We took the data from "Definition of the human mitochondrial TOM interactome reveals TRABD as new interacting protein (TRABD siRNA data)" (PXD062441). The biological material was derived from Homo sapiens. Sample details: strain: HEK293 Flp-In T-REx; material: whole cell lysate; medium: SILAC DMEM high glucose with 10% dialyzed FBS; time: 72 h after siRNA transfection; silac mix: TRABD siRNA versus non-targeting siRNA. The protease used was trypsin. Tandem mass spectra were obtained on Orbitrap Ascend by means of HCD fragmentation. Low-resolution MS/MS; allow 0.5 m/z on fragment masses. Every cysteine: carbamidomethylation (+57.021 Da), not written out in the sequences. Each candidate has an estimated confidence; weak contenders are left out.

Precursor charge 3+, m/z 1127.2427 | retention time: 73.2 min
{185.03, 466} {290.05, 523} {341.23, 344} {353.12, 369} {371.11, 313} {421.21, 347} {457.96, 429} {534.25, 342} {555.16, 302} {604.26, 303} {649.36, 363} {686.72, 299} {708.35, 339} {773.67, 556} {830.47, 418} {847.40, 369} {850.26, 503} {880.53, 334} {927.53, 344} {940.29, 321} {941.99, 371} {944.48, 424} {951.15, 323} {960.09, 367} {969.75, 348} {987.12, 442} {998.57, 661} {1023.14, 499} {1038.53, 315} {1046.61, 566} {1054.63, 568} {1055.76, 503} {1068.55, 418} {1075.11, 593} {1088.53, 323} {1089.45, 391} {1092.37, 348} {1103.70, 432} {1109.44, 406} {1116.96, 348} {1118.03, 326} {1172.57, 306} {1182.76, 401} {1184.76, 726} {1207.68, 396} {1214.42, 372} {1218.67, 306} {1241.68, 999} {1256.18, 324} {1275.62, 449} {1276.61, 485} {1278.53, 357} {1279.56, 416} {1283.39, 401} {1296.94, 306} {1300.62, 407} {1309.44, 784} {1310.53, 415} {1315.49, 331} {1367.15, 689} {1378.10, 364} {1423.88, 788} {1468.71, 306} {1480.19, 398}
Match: AFAMIIDK(+8.01)LEEDISSSMTNSTAASR(+10.01)PPVTLR(+10.01), probability 90%
Elemental formula: C125[13C]18H239N29[15N]10O49S2
Calculated monoisotopic mass: 3378.7158 Da
Precursor error: -2.8 ppm
Share of listed intensity explained: 31%
Bond coverage: 13 of 30
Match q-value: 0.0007
Protein match: Poly(rC)-binding protein 2 (PCBP2, Q15366)
Location: 71-101
Taxon: Homo sapiens
Observed mass: 3378.706 Da
Residues whose order the peaks leave open: L9-D12, S14-N19, S20-A22, A23-L30
Identified fragments: 185.03 y1; 290.05 b3; 421.21 b4; 534.25 b5; 686.72 y13-H2O++ or y13-NH3++; 941.99 y18++; 998.57 y19++; 1054.63 y29+++; 1103.70 y30+++; 1182.76 b22++; 1241.68 y23++; 1275.62 y12; 1309.44 y24++; 1367.15 y25++; 1423.88 y26++; 1480.19 y27++